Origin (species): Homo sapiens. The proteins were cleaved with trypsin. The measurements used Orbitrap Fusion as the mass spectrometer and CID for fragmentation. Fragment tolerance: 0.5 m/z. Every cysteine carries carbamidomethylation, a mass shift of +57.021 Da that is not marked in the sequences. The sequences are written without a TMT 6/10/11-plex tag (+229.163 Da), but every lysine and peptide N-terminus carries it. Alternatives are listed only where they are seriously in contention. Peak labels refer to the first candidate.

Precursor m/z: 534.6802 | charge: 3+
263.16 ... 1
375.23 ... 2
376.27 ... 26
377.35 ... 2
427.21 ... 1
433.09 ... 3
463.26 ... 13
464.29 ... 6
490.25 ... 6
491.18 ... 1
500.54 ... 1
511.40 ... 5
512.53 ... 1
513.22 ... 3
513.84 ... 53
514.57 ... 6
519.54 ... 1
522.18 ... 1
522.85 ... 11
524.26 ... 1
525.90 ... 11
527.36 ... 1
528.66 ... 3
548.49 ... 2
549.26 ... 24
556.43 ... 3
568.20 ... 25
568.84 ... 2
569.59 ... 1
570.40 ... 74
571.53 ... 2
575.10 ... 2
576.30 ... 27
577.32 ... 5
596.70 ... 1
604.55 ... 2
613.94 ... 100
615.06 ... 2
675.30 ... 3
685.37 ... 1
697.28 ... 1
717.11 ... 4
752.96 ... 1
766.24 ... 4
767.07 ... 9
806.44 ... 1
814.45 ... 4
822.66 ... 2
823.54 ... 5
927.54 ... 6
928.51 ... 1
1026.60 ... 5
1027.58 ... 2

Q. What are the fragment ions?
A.
376.27 → y1
377.35 → y1 M+1
463.26 → y2
513.84 → b7 2+
528.66 → precursor-H2O 3+
556.43 → a3
570.40 → b8 2+
576.30 → y3
577.32 → y3 M+1
613.94 → b9 2+
675.30 → y4
814.45 → b5
927.54 → b6
928.51 → b6 M+1
1026.60 → b7
1027.58 → b7 M+1

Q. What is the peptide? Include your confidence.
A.
1. QLITELVISK (prob. 99%)

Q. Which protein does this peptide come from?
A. Synapsin-2 (SYN2, Q92777), residues 404 to 413.

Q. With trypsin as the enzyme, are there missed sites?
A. No missed sites.

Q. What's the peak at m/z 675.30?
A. m/z 675.30 is y4: the last 4 residues (VISK), charge 1+.